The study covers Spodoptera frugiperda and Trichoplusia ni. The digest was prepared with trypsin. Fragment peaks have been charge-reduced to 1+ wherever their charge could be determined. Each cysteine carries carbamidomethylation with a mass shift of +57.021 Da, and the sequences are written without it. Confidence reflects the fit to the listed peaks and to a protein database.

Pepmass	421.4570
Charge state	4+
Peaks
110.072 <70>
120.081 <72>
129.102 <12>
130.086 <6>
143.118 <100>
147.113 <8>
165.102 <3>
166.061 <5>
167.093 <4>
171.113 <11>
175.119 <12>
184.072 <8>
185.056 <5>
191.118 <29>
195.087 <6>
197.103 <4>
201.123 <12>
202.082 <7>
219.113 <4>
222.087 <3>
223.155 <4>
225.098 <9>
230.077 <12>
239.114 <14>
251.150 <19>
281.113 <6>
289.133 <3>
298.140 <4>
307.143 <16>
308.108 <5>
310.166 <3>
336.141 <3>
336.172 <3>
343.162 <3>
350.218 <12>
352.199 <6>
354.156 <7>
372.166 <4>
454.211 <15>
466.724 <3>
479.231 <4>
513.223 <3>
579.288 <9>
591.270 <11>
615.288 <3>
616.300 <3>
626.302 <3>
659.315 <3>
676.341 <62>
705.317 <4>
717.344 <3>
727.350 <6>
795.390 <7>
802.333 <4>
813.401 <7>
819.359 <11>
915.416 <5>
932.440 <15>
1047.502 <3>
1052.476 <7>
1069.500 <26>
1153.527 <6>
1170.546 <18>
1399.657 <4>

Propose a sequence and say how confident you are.
#1 GLNDITHLNNHFCK: 99%

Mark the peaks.
y1 +K (147.113), y2 +C (307.143), y3 +F (454.211), y4 +H (591.270), y5 +N (705.317), y6 +N (819.359), y7 +L (932.440), y7²⁺ (466.724), y8 +H (1069.500), y9 +T (1170.546), y13²⁺ (813.401), b2 +GL (171.113), y1-H2O (129.102), y1-NH3 (130.086), y2-H2O (289.133), y6-NH3 (802.333), y7-NH3 (915.416), y8-NH3 (1052.476), y9-NH3 (1153.527), a2 (143.118), internal ND-CO (202.082), internal HL-CO (223.155), internal ND (230.077), internal TH (239.114), internal HL (251.150), internal FC (308.108), internal LND (343.162), internal ITH (352.199), internal NNHF (513.223), immonium H (110.072), immonium F (120.081)

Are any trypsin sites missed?
No missed sites.